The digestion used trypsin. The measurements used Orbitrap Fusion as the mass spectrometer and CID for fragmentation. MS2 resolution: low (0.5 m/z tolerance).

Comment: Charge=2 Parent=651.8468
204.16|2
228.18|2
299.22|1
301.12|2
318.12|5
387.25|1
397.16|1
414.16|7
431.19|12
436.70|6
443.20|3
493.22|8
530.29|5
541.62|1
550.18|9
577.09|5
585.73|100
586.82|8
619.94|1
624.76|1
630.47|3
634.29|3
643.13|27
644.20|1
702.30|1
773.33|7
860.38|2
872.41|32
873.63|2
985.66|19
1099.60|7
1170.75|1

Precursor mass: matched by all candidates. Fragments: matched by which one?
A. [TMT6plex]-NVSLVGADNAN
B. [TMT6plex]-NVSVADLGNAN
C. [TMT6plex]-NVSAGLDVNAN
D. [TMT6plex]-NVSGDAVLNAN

D

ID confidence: 99%
Marked peaks: b7 at 872.41; p-H2O++ at 643.13; b8 at 985.66; y4 at 431.19; y4-NH3 at 414.16; b9 at 1099.60; y3 at 318.12; b2 at 443.20; y9 at 860.38; y2 at 204.16; b5 at 702.30